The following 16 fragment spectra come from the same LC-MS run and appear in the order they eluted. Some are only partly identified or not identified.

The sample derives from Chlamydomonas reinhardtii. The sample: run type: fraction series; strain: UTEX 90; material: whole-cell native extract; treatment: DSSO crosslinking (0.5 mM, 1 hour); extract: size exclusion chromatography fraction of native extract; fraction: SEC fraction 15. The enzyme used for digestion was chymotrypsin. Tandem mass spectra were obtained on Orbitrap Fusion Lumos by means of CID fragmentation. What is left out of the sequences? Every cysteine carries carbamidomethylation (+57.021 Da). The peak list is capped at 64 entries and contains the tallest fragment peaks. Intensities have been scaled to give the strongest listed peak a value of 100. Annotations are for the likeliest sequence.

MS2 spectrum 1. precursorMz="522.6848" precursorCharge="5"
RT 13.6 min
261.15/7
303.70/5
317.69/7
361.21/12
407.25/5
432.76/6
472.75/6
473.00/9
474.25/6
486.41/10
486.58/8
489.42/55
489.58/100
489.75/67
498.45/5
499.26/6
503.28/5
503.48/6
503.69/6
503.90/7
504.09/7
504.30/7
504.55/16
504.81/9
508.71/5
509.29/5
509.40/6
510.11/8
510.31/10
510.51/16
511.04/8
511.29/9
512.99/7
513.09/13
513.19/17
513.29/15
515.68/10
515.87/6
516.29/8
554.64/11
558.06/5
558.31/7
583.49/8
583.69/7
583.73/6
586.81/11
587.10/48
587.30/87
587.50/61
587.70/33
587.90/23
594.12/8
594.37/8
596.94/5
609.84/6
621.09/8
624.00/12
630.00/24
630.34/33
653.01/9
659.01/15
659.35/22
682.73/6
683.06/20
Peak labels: 432.76 is y7++; 503.28 is y12+++; 554.64 is y14+++; 630.00 is y16+++; 659.01 is y17+++; 407.25 is b3; 261.15 is b4++; 317.69 is b5++; 361.21 is b6++; 474.25 is b8++; 630.34 is y16+++ M+1; 659.35 is y17+++ M+1
Rank 1: RLHNLSPEPGSRRDEKRKGRGY as its M+1 isotope
Probability: 75%

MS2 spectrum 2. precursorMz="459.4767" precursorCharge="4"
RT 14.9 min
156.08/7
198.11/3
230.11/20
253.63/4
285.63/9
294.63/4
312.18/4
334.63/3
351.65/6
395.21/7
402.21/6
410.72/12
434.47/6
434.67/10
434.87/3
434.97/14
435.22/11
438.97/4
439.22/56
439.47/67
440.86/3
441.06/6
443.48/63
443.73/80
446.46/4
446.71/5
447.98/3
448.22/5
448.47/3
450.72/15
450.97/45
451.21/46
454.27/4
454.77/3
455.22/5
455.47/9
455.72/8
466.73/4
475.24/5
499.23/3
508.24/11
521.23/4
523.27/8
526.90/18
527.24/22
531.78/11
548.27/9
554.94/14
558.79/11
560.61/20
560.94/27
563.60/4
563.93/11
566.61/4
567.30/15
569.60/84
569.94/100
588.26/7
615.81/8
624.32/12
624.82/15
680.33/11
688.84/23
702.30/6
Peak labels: 156.08 is y1; 312.18 is y2; 230.11 is y3++; 588.26 is y4; 294.63 is y4++; 702.30 is y5; 351.65 is y5++; 508.24 is y8++; 526.90 is y12+++; 569.60 is y13+++; 410.72 is b6++; 475.24 is b7++; 531.78 is b8++; 567.30 is b9++; 624.32 is b10++; 688.84 is b11++; 560.61 is b13+++; 395.21 is y3-CH4SO; 198.11 is y3-CH4SO++; 285.63 is y4-H2O++; 499.23 is y8-H2O++; 402.21 is b6-NH3++; 466.73 is b7-NH3++; 523.27 is b8-NH3++; 558.79 is b9-NH3++; 615.81 is b10-NH3++; 680.33 is b11-NH3++; 443.48 is prec-CH4SO++++; 455.22 is prec-NH3++++; 443.73 is prec-CH4SO++++ M+1; 455.47 is prec-NH3++++ M+1; 455.72 is prec-NH3++++ M+2; 527.24 is y12+++ M+1; 560.94 is b13+++ M+1; 569.94 is y13+++ M+1; 624.82 is b10++ M+1
Rank 1: KKERYDEIANEM(+15.99)RH
Probability: 99%
Modified residues: oxidation on M12; Molecular formula: C76H123N25O26S; Precursor mass error: -0.8 ppm; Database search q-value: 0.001; Residues the ladder does not order: E3-D6

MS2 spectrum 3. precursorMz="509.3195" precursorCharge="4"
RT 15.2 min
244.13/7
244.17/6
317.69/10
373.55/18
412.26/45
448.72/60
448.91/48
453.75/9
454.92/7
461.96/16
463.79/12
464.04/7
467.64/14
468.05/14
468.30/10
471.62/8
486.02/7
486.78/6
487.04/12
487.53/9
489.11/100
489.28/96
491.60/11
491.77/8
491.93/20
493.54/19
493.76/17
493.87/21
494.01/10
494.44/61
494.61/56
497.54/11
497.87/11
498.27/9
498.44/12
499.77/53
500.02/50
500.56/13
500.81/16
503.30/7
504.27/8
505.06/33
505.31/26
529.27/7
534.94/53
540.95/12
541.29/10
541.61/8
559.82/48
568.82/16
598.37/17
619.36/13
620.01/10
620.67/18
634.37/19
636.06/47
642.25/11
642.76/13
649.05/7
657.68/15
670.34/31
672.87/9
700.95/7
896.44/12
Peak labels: 634.37 is y5; 317.69 is y5++; 619.36 is y10++; 598.37 is y15+++; 636.06 is y16+++; 700.95 is b12++; 467.64 is b12+++; 505.06 is prec-NH3++++; 505.31 is prec-NH3++++ M+1
Rank 1: KLVKTVKKEKAFPSRKF
Probability: 30%

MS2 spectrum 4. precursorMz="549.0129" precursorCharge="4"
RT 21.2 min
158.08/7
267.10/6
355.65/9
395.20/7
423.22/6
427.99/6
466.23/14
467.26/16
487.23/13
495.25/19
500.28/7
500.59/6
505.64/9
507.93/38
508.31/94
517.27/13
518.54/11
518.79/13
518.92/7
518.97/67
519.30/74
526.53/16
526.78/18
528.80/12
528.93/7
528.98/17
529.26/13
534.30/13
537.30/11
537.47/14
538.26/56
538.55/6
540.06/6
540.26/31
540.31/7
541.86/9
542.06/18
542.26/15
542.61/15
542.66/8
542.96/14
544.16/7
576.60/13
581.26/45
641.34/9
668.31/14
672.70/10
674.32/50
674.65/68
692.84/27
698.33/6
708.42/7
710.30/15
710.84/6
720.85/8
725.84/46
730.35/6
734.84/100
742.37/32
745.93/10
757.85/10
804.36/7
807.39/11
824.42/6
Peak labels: 267.10 is y2; 395.20 is y3; 466.23 is y4; 581.26 is y5; 710.30 is y6; 355.65 is y6++; 674.32 is y19+++; 692.84 is b14++; 742.37 is b15++; 495.25 is b15+++; 538.26 is b16+++; 576.60 is b17+++; 674.65 is y19+++ M+1
Rank 1: TADAAAACKRPAAEVEDAKTM(+15.99)
Probability: 90%
Modified residues: oxidation on M21; Molecular formula: C88H149N27O34S2; Precursor mass error: +1.1 ppm; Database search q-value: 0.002; Residues the ladder does not order: T1-A2, D3-E14, T20-M21

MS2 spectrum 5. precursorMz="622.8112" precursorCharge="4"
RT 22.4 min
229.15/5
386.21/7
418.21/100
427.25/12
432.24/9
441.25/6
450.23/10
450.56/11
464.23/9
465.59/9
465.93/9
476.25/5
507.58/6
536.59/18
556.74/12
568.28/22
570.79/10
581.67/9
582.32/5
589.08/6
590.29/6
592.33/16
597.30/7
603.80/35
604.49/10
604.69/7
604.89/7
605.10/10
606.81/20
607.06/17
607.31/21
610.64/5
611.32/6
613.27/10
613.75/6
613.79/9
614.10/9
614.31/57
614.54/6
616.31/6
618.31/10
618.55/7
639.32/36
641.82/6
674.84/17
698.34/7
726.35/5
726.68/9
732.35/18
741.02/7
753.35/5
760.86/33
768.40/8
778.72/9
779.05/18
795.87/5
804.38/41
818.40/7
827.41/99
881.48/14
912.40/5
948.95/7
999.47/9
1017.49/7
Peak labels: 464.23 is y4; 418.21 is y8++; 568.28 is y11++; 603.80 is y12++; 639.32 is y13++; 674.84 is y14++; 450.23 is y14+++; 732.35 is y15++; 760.86 is y16++; 507.58 is y16+++; 804.38 is y17++; 536.59 is y17+++; 741.02 is y23+++; 778.72 is y24+++; 768.40 is b8; 881.48 is b9; 441.25 is b9++; 641.82 is b14++; 827.41 is b18++; 948.95 is b21++; 386.21 is y8-CH4SO++; 432.24 is b9-H2O++; 597.30 is b13-H2O++; 818.40 is b18-H2O++; 606.81 is prec-CH4SO++++; 618.31 is prec-H2O++++; 618.55 is prec-NH3++++; 450.56 is y14+++ M+1; 607.06 is prec-CH4SO++++ M+1; 607.31 is prec-CH4SO++++ M+2; 779.05 is y24+++ M+1
Rank 1: GPLERGGTLSGDAAAGKDAGDKARAM(+15.99)
Probability: 99%
Modified residues: oxidation on M26; Molecular formula: C100H170N34O38S; Precursor mass error: +0.8 ppm; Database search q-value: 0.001; Residues the ladder does not order: G1-P2, E4-T8, G16-D18, A19-D21, A23-M26

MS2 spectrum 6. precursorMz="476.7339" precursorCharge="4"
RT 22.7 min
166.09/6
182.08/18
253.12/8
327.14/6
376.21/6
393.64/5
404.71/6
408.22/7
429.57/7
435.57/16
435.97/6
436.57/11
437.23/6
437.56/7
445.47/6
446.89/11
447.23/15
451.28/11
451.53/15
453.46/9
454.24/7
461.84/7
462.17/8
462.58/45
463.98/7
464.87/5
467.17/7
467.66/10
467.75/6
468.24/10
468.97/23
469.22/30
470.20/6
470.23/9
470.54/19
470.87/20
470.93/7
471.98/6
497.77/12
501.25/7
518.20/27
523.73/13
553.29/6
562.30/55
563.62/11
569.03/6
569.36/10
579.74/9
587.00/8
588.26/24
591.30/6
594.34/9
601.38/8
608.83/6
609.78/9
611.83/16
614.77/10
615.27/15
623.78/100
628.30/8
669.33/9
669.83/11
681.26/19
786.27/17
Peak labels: 182.08 is y1; 376.21 is y6++; 497.77 is y8++; 562.30 is y9++; 611.83 is y10++; 408.22 is y10+++; 462.58 is y11+++; 591.30 is y14+++; 518.20 is b4; 681.26 is b5; 553.29 is y9-H2O++; 471.98 is prec-H2O++++
Rank 1: MRDDYVEKDRSRGIY as its M+1 isotope
Probability: 99%
Modified residues: none; Molecular formula: C80H127N25O27S; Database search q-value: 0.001; Residues the ladder does not order: R2-D4, K8-D9, R10-I14

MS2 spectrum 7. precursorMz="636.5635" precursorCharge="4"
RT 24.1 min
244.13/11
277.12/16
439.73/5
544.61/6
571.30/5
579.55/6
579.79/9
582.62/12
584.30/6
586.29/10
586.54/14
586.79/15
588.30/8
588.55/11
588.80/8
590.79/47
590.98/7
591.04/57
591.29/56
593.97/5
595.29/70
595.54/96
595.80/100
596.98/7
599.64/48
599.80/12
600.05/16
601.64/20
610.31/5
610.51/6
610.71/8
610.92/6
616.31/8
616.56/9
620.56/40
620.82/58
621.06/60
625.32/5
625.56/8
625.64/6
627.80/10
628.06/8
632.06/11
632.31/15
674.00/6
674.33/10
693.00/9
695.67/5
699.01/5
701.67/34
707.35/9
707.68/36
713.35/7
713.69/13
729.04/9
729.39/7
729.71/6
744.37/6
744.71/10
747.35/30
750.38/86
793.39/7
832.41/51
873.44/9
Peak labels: 625.32 is y5; 599.64 is y15+++; 747.35 is b6; 674.00 is b17+++; 707.68 is b18+++; 750.38 is b19+++; 793.39 is b20+++; 277.12 is y2-H2O; 620.56 is prec-CH4SO++++; 632.06 is prec-H2O++++; 632.31 is prec-NH3++++; 571.30 is internal ERER; 620.82 is prec-CH4SO++++ M+1; 621.06 is prec-CH4SO++++ M+2; 674.33 is b17+++ M+1
Rank 1: M(+15.99)DRAKEERERGVTIACTTKEF
Probability: 45%

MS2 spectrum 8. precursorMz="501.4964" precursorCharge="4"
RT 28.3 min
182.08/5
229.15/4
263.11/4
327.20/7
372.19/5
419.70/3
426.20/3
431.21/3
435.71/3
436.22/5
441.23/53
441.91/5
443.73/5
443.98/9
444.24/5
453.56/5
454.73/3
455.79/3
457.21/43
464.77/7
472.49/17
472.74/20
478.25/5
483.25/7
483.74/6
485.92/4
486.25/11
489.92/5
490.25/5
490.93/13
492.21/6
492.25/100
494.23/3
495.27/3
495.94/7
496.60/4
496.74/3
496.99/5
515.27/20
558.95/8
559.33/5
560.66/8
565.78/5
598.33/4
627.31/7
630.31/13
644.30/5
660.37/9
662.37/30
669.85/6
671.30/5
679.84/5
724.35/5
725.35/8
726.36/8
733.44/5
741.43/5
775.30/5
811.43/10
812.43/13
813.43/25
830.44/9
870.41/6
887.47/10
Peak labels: 515.27 is y4; 565.78 is y10++; 630.31 is y11++; 679.84 is y12++; 453.56 is y12+++; 443.73 is y15++++; 472.49 is y16++++; 644.30 is b5; 372.19 is b6++; 494.23 is b8++; 725.35 is b6-H2O; 671.30 is b12-H2O++; 496.74 is prec-H2O++++; 496.99 is prec-NH3++++; 443.98 is y15++++ M+1; 444.24 is y15++++ M+2; 472.74 is y16++++ M+1; 726.36 is b6-H2O M+1
Rank 1: DDREKVEDEAATKPRGW as its M+1 isotope
Probability: 90%
Modified residues: none; Molecular formula: C84H132N26O31; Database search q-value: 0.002; Residues the ladder does not order: R3-K5, E9-K13, P14-W17

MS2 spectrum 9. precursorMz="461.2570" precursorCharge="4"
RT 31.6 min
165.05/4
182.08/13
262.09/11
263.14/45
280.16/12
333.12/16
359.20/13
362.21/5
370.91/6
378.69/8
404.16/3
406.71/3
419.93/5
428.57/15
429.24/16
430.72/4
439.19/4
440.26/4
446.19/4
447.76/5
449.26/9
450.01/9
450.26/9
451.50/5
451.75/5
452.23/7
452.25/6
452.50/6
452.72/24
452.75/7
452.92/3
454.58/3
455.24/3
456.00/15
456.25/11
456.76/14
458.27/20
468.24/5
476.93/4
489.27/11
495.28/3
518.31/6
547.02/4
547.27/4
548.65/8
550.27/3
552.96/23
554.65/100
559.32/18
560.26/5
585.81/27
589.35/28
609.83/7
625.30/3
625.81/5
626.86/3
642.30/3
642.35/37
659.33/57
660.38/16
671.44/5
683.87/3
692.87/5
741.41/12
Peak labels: 359.20 is y3; 458.27 is y4; 559.32 is y5; 280.16 is y5++; 585.81 is b10++; 642.35 is b11++; 428.57 is b11+++; 692.87 is b12++; 495.28 is b13+++; 440.26 is y4-H2O; 683.87 is b12-H2O++; 456.76 is prec-H2O++++
Rank 1: RGTLLEKEENITVSPR
Probability: 75%

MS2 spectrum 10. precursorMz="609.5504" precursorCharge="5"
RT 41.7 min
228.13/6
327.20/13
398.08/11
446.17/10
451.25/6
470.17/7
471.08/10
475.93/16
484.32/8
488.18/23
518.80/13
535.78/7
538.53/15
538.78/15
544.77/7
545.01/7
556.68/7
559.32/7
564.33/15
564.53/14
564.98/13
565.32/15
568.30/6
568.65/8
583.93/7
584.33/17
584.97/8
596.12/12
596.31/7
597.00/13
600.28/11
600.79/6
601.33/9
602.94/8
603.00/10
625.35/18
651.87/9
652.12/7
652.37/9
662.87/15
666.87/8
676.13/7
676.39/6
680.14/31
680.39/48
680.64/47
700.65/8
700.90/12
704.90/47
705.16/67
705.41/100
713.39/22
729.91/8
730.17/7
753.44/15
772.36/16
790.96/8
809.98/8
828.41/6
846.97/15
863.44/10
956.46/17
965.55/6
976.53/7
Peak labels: 662.87 is y11++; 713.39 is y12++; 475.93 is y12+++; 846.97 is y15++; 564.98 is y15+++; 228.13 is b2; 327.20 is b3; 753.44 is b14++; 809.98 is b15++
Rank 1: NLVIVKKGEQELPGLTDEEKPRIRGPK
Probability: 60%

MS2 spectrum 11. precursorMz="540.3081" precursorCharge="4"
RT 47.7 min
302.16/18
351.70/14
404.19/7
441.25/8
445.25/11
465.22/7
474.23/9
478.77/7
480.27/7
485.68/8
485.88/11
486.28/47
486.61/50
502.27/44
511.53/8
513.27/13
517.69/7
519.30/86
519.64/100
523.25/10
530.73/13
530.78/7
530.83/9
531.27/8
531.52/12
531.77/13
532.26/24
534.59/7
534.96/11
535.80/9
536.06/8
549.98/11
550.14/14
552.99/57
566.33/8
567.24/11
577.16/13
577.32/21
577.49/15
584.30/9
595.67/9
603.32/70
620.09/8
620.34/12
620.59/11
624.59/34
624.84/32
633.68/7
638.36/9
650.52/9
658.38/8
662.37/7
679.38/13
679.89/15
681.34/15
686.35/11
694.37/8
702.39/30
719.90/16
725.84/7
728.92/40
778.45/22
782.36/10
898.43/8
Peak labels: 445.25 is y4; 502.27 is y5; 603.32 is y6; 302.16 is y6++; 702.39 is y7; 351.70 is y7++; 679.38 is b14++; 728.92 is b15++; 486.28 is b15+++; 778.45 is b16++; 519.30 is b16+++; 552.99 is b17+++; 595.67 is b19+++; 638.36 is b20+++; 535.80 is prec-H2O++++; 536.06 is prec-NH3++++; 486.61 is b15+++ M+1; 519.64 is b16+++ M+1; 679.89 is b14++ M+1
Rank 1: IKAAHPGLDVIAGNVVTGAQAR
Probability: 90%
Modified residues: none; Molecular formula: C94H160N30O28; Precursor mass error: +0.7 ppm; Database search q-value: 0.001; Residues the ladder does not order: I1-N14, A21-R22

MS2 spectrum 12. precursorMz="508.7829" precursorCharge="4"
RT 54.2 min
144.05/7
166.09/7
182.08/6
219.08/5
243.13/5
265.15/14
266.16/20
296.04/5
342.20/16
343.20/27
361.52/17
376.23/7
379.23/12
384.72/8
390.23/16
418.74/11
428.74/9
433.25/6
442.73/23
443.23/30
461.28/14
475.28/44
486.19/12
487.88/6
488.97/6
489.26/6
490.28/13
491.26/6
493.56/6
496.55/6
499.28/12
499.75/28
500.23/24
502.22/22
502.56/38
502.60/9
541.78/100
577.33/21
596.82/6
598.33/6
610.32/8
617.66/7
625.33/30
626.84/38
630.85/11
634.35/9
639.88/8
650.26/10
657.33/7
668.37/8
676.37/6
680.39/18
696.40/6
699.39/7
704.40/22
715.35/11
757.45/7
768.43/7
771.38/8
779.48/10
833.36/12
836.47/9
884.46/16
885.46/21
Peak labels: 541.78 is y10++; 361.52 is y10+++; 598.33 is y11++; 626.84 is y12++; 676.37 is y13++; 489.26 is y14+++; 680.39 is b7; 390.23 is b8++; 836.47 is b9; 418.74 is b9++; 475.28 is b10++
Rank 1: GGPRVVNVGIPGPGGKPRMW as its M+1 isotope
Probability: 90%
Modified residues: none; Molecular formula: C91H147N29O22S; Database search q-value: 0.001; Residues the ladder does not order: G1-V6, P11-W20

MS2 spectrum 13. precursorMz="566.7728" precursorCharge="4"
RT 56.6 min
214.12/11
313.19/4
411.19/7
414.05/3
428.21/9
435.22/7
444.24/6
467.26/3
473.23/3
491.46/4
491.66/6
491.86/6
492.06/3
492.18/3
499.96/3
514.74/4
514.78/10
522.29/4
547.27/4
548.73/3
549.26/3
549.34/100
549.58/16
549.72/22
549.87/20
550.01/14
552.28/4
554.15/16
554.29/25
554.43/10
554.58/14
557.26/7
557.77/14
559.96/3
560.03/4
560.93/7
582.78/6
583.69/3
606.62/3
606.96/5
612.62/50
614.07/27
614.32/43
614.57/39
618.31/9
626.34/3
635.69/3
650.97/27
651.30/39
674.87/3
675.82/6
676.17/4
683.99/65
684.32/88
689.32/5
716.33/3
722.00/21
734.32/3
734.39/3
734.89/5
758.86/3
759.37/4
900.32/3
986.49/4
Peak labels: 547.27 is y9++; 618.31 is y11++; 675.82 is y12++; 612.62 is y16+++; 650.97 is y17+++; 683.99 is y18+++; 722.00 is y19+++; 214.12 is b2; 313.19 is b3; 428.21 is b4; 514.74 is b9++; 411.19 is b4-NH3; 651.30 is y17+++ M+1; 684.32 is y18+++ M+1
Rank 1: VNVDPEKMDAAIRENDGKDF as its M+1 isotope
Probability: 90%
Modified residues: none; Molecular formula: C95H151N27O35S; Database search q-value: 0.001; Residues the ladder does not order: P5-M8, I12-F20

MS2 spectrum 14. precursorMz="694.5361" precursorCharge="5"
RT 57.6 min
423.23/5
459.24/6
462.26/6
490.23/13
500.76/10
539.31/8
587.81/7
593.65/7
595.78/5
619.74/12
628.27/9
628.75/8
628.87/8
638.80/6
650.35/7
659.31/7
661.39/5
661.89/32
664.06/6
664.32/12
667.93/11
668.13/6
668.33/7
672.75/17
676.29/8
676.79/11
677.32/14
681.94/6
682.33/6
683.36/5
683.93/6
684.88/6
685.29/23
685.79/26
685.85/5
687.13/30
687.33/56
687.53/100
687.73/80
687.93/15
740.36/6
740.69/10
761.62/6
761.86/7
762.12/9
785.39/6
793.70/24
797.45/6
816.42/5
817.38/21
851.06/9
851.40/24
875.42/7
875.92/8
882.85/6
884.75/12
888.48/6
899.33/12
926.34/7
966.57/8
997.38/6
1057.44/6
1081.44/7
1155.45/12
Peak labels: 740.36 is y20+++; 793.70 is y21+++; 817.38 is y22+++; 851.06 is y23+++; 884.75 is y24+++; 816.42 is b8; 459.24 is b9++; 500.76 is b10-H2O++; 740.69 is y20+++ M+1; 851.40 is y23+++ M+1
Rank 1: DYKPGAALTTACDDDVEAQCPRGVRSRAGAIF as its M+1 isotope
Probability: 60%
Also possible: RDRDRDRDREYGYRDRERERERERE (5%)

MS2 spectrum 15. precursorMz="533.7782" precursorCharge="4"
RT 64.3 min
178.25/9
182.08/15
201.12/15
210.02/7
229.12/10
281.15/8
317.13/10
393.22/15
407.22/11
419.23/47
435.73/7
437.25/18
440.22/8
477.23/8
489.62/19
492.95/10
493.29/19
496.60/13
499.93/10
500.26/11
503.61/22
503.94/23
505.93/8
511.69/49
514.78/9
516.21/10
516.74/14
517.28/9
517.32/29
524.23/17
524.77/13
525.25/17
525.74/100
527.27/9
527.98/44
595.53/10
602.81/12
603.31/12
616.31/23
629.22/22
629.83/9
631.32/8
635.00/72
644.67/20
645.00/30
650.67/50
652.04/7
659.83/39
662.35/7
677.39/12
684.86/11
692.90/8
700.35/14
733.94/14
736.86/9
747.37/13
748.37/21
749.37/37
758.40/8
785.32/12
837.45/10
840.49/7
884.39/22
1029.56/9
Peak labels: 182.08 is y1; 281.15 is y2; 616.31 is y5; 602.81 is y10++; 631.32 is y11++; 659.83 is y12++; 440.22 is y12+++; 635.00 is y17+++; 229.12 is b2; 700.35 is b6; 407.22 is b7++; 435.73 is b8++; 684.86 is b13++; 758.40 is b14++; 505.93 is b14+++; 650.67 is b18+++; 201.12 is a2; 603.31 is y10++ M+1
Rank 1: DILKDDLGGPRSTFPHTVY as its M+1 isotope
Probability: 99%
Modified residues: none; Molecular formula: C96H147N25O30; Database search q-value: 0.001; Residues the ladder does not order: D1-I2, L3-D6, P10-T13, P15-T17

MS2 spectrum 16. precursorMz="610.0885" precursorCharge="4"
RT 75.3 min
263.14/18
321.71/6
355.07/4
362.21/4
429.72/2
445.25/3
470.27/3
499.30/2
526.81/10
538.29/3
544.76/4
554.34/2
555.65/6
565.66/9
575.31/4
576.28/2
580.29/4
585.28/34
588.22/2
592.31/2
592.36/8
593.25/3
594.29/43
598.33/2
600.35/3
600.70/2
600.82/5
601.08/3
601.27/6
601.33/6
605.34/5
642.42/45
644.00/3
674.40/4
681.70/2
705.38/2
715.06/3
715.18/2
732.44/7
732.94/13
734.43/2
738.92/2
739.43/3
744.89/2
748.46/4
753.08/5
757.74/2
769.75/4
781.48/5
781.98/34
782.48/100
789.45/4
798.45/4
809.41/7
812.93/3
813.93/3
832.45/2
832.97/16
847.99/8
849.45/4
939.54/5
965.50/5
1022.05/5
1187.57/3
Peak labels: 674.40 is y12++; 738.92 is y13++; 789.45 is y14++; 769.75 is y22+++; 263.14 is b8+++; 429.72 is b9++; 544.76 is b11++; 580.29 is b12++; 965.50 is b19++; 644.00 is b19+++; 1022.05 is b20++; 681.70 is b20+++; 812.93 is b16-H2O++; 605.34 is prec-NH3++++; 739.43 is y13++ M+1
Rank 1: KSRSAAGEATEALRITSAELVKF as its M+2 isotope
Probability: 90%
Modified residues: none; Molecular formula: C105H179N31O35; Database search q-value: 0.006; Residues the ladder does not order: S2-E8, L13-E19, V21-F23